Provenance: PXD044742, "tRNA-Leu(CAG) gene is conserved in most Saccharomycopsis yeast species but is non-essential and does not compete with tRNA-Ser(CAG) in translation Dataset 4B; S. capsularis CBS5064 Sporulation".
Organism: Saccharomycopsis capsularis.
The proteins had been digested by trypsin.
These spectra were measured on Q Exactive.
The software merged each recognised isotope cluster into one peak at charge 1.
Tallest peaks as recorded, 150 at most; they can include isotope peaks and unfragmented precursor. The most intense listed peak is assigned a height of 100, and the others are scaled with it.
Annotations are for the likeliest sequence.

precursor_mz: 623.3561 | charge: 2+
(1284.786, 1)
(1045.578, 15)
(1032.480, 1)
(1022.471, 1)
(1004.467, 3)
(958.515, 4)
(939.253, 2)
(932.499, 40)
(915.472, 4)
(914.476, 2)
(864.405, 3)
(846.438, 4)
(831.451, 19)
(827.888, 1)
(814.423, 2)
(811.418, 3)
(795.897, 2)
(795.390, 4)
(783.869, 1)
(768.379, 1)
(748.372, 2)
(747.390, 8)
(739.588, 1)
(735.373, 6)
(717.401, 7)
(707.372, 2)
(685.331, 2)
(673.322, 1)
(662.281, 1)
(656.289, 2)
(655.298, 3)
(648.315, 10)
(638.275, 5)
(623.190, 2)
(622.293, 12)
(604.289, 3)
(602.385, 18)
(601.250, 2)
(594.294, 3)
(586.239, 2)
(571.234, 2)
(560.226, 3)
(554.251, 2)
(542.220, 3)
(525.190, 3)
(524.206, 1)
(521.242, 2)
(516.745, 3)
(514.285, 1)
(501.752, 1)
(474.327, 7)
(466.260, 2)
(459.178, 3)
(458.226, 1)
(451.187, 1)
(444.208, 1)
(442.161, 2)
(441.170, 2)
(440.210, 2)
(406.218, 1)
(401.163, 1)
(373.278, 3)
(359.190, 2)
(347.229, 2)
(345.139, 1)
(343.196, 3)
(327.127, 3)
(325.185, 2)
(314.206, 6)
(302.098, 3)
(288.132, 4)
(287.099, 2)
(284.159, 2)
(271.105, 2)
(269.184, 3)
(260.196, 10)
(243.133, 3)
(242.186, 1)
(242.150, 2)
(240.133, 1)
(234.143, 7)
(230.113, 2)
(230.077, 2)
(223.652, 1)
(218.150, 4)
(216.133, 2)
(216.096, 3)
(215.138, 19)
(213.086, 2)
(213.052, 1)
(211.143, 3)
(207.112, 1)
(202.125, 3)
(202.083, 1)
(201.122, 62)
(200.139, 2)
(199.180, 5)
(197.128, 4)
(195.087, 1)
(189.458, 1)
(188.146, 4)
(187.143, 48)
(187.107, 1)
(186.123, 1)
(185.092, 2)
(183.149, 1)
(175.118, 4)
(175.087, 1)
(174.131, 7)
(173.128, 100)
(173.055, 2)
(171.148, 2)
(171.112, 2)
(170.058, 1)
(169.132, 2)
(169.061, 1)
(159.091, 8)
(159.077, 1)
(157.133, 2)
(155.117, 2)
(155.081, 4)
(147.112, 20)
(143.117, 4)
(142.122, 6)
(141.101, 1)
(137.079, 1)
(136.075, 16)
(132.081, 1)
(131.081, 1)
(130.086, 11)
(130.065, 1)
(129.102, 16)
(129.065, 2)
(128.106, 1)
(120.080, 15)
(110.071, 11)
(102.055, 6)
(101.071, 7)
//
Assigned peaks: 173.13 (a2), 201.12 (b2), 187.14 (IT-CO internal), 932.50 (y9), 147.11 (y1), 831.45 (y8), 215.14 (IT internal), 602.39 (y6), 129.10 (y1-H2O), 1045.58 (y10), 130.09 (y1-NH3), 260.20 (y2), 174.13 (a2 isotope), 101.07 (GA-CO internal), 474.33 (y4), 314.21 (b3), 915.47 (y9-NH3), 188.15 (IT-CO internal isotope), 197.13 (IT-H2O internal), 202.13 (b2 isotope), 216.10 (TN internal), 343.20 (GATI internal), 373.28 (y3), 129.07 (GA internal), 230.08 (ND internal), 173.06 (DG internal), 814.42 (y8-NH3), 230.11 (GAT internal), 287.10 (NDG internal), 202.08 (ND-CO internal), 345.14 (DGAT internal), 242.19 (y2-H2O), 514.29 (y10-H2O^2+), 444.21 (ITND internal)
Sequence: SLITNDGATILK (very high)
Modified residues: none
Elemental formula: C54H96N14O19
Error: +0.0 ppm
Share of listed intensity explained: 60%
Cleavages seen: 8 of 11
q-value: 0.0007
Protein: CCT-beta (DASC09_006810, A0AAV5QFC1)
Protein positions: 54-65
Observed mass: 1244.698 Da
Cleavage: one end was not made by the enzyme
Order taken from the database: S1-L2, N5-D6, G7-A8